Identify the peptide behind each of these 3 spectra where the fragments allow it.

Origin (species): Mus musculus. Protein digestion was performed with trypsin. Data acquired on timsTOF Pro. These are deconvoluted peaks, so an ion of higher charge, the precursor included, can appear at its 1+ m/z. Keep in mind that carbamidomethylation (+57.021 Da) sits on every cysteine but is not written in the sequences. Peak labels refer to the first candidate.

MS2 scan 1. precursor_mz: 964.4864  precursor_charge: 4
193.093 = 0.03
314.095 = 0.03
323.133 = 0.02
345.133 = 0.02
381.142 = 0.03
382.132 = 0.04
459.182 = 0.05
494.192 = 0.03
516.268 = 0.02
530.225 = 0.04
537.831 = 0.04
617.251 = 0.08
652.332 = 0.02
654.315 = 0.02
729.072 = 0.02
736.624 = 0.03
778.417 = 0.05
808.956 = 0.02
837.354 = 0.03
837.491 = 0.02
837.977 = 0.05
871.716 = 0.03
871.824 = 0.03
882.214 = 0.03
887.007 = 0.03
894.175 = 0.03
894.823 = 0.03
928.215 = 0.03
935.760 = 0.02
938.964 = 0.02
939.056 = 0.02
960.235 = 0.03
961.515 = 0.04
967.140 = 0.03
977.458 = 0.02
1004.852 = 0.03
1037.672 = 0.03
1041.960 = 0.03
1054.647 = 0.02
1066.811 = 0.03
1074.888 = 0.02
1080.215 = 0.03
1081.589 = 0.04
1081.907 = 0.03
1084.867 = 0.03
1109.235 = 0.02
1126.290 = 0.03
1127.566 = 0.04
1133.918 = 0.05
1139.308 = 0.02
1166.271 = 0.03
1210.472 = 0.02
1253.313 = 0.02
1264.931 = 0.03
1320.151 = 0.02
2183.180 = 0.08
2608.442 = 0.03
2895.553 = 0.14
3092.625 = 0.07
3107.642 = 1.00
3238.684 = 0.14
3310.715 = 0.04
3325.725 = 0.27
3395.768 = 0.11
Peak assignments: {"537.83": "y9++", "808.96": "y14++", "887.01": "y16++ +VG", "2183.18": "y19 +CHL", "894.18": "y24+++", "2895.55": "y26 +NT", "3107.64": "y28 +PD", "3238.68": "y29 +M", "1080.22": "y29+++", "3325.73": "y30 +S", "1109.24": "y30+++", "459.18": "b4", "530.23": "b5 +A", "617.25": "b6 +S", "1041.96": "b19++", "314.10": "b3-NH3", "960.24": "precursor-NH3++++"}
Candidate peptides:
1) NTDQASMPDNTAAQKVCHLVGINVTDFTRAILTPR (very likely, 90%)
Matched intensity: 59% | Organism: Mus musculus | Neutral mass: 3853.916 Da | Stretches of unproven order: N1-Q4, P8-D9, N10-T11, A12-V16, C17-L19, V20-G21, I22-D26, F27-R35

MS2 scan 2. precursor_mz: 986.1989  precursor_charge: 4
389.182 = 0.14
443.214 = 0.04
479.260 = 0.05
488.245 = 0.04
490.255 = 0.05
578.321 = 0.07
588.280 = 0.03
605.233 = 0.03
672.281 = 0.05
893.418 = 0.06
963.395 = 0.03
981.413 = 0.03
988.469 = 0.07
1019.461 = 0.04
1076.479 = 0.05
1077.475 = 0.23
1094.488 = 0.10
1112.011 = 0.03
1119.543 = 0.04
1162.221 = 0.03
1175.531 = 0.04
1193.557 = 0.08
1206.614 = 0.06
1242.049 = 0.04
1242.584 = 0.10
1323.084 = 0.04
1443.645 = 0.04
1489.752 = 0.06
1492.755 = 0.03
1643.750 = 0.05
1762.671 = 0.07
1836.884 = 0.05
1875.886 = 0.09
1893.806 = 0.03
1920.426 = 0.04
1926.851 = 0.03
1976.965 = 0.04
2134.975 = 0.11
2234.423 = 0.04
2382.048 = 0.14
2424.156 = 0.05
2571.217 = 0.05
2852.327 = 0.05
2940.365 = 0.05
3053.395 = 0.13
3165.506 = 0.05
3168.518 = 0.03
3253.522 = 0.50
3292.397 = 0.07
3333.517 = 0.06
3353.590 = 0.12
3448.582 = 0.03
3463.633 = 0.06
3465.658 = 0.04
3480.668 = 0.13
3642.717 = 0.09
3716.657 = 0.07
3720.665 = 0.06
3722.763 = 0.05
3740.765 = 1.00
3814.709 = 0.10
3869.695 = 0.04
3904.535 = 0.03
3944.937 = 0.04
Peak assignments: {"443.21": "y3 +HMR", "672.28": "y5 +ND", "1076.48": "y8 +EQF", "1875.89": "y15", "2134.98": "y17 +VC", "2382.05": "y19 +CS", "3716.66": "y32", "479.26": "b6", "578.32": "b7 +V", "1926.85": "y34-H2O++", "1443.65": "b15-H2O", "3253.52": "b30-NH3"}
Candidate peptides:
1) AGPPGVVACTEGTTYVCSVCPAKFDQIEQFNDHMR (very likely, 90%)
Matched intensity: 24% | Organism: Mus musculus | Neutral mass: 3940.766 Da | Stretches of unproven order: A1-P3, P4-V6, A8-V16, C17-S18, V19-C20, P21-I27, E28-F30, N31-D32, H33-R35

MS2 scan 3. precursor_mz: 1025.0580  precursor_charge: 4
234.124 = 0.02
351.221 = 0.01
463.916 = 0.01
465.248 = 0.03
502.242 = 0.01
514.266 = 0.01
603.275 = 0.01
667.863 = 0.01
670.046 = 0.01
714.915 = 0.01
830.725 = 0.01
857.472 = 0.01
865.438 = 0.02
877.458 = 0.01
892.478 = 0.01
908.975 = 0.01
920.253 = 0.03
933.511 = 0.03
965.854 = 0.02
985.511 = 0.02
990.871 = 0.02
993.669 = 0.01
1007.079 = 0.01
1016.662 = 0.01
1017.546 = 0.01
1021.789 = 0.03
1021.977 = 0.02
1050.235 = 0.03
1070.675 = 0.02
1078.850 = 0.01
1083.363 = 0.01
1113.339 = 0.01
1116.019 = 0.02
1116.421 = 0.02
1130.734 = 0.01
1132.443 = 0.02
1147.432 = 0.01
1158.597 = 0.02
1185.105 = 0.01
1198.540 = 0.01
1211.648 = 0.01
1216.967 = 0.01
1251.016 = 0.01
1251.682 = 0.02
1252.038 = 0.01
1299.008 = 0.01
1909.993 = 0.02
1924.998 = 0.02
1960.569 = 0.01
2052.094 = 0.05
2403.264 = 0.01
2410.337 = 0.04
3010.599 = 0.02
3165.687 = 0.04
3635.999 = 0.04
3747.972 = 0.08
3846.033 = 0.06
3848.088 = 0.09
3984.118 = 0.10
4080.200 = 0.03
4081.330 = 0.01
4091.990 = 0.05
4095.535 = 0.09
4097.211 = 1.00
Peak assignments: {"865.44": "y16++", "1211.65": "y33+++", "3747.97": "y34 +D", "3984.12": "y36 +HV", "465.25": "b4", "667.86": "b11++", "892.48": "b24+++"}
Candidate peptides:
1) LHVDPENFRLLGNMIVIVLGHHLGKDFTPAAQAAFQK (toss-up, 60%)
Neutral mass: 4096.203 Da